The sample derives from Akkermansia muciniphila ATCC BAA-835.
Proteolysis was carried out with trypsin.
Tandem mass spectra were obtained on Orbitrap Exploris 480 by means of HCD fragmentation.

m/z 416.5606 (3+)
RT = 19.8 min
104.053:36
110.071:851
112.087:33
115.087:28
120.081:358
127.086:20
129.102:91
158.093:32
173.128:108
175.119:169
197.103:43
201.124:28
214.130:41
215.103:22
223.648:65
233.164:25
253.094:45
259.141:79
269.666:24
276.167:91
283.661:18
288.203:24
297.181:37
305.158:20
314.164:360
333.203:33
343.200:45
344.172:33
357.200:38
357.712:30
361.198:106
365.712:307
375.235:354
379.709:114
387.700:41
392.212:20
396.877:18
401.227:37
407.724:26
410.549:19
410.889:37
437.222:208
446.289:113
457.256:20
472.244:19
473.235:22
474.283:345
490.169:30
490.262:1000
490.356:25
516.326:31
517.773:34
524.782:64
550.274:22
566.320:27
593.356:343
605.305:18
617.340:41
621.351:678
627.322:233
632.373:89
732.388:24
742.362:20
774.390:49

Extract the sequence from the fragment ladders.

In neutral form, the 3+ precursor at m/z 416.5606 has a mass of 1246.660 Da.

With water plus a proton (19.018) as the starting point, the y ladder from the C-terminus reads:
y1 175.119: +156.101 = R
y2 276.167: +101.048 = T
y3 375.235: +99.068 = V
y4 490.262: +115.027 = D
y5 627.322: +137.060 = H
y6 774.390: +147.068 = F
Subtracting the last y ion from MH+: 473.28 = an unread stretch

Take a proton (1.007) as the start and read the b series from the N-terminus:
b2 214.130: +213.123 = a mass that would fit G + R, or N + V
b3 361.198: +147.068 = F
b4 474.283: +113.085 = L/I
b5 621.351: +147.068 = F

These steps get as far as <gap 213.123>FLFHDVTR, leaving the gaps open. I and L are not distinguished.

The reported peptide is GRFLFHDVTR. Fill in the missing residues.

Gap 213.123 -> GR (213.123)
The whole peptide comes to 1246.657 Da, against 1246.660 measured.

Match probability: 99%
Fragment annotation: immonium H at 110.07, immonium R-NH3 at 112.09, immonium F at 120.08, y1-NH3 at 158.09, VT-CO internal at 173.13, y1 at 175.12, b2-NH3 at 197.10, VT internal at 201.12, b2 at 214.13, DV internal at 215.10, HD internal at 253.09, y2-NH3 at 259.14, y2 at 276.17, y5-H2O(2+) at 305.16, y5(2+) at 314.16, a3 at 333.20, b3-NH3 at 344.17, b3 at 361.20, y3 at 375.24, b6(2+) at 379.71, y6(2+) at 387.70, b7(2+) at 437.22, a4 at 446.29, b4-NH3 at 457.26, y4-NH3 at 473.24, b4 at 474.28, y4 at 490.26, y8(2+) at 517.77, a5 at 593.36, b5 at 621.35, y5 at 627.32, y6 at 774.39